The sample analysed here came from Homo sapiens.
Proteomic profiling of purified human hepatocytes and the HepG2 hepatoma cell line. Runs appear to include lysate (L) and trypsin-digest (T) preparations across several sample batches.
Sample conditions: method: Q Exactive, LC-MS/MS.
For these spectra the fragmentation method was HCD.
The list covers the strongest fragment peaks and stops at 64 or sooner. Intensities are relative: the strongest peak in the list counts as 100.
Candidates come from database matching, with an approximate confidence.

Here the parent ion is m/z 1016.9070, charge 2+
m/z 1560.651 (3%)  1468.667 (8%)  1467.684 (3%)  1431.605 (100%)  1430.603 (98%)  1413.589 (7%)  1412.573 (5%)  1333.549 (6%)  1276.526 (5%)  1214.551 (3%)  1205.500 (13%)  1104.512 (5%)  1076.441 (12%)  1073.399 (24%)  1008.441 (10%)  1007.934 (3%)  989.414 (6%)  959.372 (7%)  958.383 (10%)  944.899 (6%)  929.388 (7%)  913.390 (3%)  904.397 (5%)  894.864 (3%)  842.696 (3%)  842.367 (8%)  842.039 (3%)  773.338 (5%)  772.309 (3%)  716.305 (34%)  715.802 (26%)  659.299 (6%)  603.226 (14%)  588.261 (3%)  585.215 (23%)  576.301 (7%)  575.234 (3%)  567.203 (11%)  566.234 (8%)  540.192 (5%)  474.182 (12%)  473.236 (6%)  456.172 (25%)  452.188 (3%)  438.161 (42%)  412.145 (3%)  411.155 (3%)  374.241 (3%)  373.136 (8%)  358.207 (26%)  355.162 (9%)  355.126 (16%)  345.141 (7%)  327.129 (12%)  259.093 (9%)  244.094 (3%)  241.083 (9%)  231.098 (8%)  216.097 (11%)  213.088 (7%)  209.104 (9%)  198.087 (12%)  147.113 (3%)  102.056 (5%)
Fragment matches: 147.113 -> y1; 358.207 -> y3; 473.236 -> y4; 588.261 -> y5; 659.299 -> y6; 773.338 -> y7; 989.414 -> y9; 1076.441 -> y10; 1205.500 -> y11; 1276.526 -> y12; 1333.549 -> y13; 1430.603 -> y14; 715.802 -> y14++; 259.093 -> b2; 373.136 -> b3; 474.182 -> b4; 603.226 -> b5; 1412.573 -> y14-H2O; 1413.589 -> y14-NH3; 241.083 -> b2-H2O; 355.126 -> b3-H2O; 456.172 -> b4-H2O; 585.215 -> b5-H2O; 102.056 -> a1; 231.098 -> a2; 345.141 -> a3; 575.234 -> a5; 198.087 -> int NT-H2O; 213.088 -> int DP; 216.097 -> int NT; 244.094 -> int EN; 327.129 -> int DPN; 355.162 -> int EPGA; 716.305 -> y14++ 13C; 1431.605 -> y14 13C
Ranking:
1) EENTEPGAESSENADDPNK (90%)
Modifications: none; Calculated monoisotopic mass: 2031.8141 Da; Precursor error: -7.2 ppm; Explained intensity: 72%; Bond coverage: 15 of 18; From protein: Matrin-3 (MATR3, P43243); Protein positions: 738-756; Species: Homo sapiens; Stretches of unproven order: S11-E12, P17-N18